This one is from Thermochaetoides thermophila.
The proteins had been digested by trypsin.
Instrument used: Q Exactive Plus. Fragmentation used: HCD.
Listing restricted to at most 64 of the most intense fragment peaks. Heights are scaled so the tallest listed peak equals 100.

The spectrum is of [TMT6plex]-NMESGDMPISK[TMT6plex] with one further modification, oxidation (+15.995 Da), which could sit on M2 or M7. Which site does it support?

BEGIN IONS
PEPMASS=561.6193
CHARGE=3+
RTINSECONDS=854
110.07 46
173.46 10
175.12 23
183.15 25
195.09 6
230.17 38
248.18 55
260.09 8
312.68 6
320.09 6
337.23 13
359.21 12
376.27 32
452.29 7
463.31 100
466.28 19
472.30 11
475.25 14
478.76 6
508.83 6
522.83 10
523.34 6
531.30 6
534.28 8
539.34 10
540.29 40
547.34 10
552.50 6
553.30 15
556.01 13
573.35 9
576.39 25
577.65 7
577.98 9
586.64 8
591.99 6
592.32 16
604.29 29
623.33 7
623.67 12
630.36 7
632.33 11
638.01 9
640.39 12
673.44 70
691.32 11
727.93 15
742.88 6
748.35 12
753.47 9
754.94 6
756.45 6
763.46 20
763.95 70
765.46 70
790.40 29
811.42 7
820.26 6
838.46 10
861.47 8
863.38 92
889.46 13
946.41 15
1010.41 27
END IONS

The modification is on M7: [TMT6plex]-NMESGDM[Oxidation]PISK[TMT6plex]. There is a fit between y8++ at 540.29, b3+ at 604.29 and b6+ at 863.38 and M7, and none between y8++ at 540.29, b3+ at 604.29 and b6+ at 863.38 and M2.

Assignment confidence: 99%
Annotated peaks: y1+ (376.27), y2+ (463.31), y3+ (576.39), y4+ (673.44), y4++ (337.23), y8++ (540.29), b2+ (475.25), b3+ (604.29), b4+ (691.32), b5+ (748.35), b6+ (863.38), b7+ (1010.41), b7-CH4SO+ (946.41), int SGD (260.09), int GDM[Oxidation] (320.09), tag ion (230.17)